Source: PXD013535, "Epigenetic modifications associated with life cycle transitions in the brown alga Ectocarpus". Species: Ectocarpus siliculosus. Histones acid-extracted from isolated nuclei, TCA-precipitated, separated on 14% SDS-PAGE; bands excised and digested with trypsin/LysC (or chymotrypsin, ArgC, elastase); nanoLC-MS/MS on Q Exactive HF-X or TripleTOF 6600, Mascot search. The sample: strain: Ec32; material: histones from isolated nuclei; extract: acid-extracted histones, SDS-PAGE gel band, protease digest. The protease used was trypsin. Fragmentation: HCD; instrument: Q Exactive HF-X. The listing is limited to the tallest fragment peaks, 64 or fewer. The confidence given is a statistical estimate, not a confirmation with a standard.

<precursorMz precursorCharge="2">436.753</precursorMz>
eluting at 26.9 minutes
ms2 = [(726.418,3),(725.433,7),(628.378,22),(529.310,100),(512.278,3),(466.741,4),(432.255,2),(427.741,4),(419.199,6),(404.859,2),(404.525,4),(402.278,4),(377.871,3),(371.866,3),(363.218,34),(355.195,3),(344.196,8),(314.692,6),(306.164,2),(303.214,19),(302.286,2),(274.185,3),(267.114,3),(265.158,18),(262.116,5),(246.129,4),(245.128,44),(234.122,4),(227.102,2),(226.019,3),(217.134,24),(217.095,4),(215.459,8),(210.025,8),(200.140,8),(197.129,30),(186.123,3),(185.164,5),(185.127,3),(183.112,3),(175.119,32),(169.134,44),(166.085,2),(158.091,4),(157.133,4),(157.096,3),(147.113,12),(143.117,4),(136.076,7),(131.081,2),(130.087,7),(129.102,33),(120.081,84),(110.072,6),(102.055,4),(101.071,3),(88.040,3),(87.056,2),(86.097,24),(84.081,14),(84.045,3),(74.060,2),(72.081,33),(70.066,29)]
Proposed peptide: FPVPEKR (firm, 99%)
Monoisotopic mass: 871.4916 Da
Explained intensity: 72%
Backbone bonds with an ion: 6 of 6
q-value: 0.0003
Protein: Photosystem II 11 kDa protein (PSB, D8LJ72)
Taxon: Ectocarpus siliculosus
Residues the ladder does not order: none
Peaks accounted for: 175.119 -> y1, 303.214 -> y2, 432.255 -> y3, 529.310 -> y4, 265.158 -> y4²⁺, 628.378 -> y5, 314.692 -> y5²⁺, 725.433 -> y6, 363.218 -> y6²⁺, 245.128 -> b2, 344.196 -> b3, 158.091 -> y1-NH3, 512.278 -> y4-NH3, 217.134 -> a2, 169.134 -> int. PV-CO, 197.129 -> int. PV, 227.102 -> int. PE, 355.195 -> int. PEK, 70.066 -> immonium P, 72.081 -> immonium V, 84.045 -> immonium E-H2O, 84.081 -> immonium K-NH3, 102.055 -> immonium E, 120.081 -> immonium F